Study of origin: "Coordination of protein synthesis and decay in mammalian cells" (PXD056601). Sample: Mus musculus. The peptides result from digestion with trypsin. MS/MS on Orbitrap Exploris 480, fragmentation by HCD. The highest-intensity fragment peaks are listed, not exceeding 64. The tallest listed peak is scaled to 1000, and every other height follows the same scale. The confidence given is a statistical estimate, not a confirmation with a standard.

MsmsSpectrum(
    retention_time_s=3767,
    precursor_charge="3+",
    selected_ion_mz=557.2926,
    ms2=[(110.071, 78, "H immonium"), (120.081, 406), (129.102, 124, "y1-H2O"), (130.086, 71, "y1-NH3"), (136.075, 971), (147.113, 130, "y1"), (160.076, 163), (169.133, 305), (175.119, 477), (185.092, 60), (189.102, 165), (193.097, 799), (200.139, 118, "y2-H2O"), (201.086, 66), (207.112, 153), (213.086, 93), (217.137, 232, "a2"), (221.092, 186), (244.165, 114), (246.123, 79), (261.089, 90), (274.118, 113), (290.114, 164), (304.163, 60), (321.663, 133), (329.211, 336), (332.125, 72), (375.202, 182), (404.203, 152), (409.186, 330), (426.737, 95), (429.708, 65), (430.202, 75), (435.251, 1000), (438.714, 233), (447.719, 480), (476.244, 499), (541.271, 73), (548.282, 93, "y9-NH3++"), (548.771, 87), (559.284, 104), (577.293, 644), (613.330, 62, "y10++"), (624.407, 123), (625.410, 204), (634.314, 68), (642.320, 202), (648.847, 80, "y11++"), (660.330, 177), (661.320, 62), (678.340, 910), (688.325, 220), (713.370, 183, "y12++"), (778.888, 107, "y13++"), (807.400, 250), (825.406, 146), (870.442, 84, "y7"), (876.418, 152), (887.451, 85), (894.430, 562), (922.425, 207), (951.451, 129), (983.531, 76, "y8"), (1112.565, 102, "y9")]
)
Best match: IMEAIELHREETAK, highly likely, 90%
PTMs: none | Elemental formula: C71H120N20O24S | Theoretical neutral mass: 1668.8505 Da | Precursor mass error: +3.3 ppm | Matched intensity: 11% | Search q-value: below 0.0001 | Observed mass: 1668.856 Da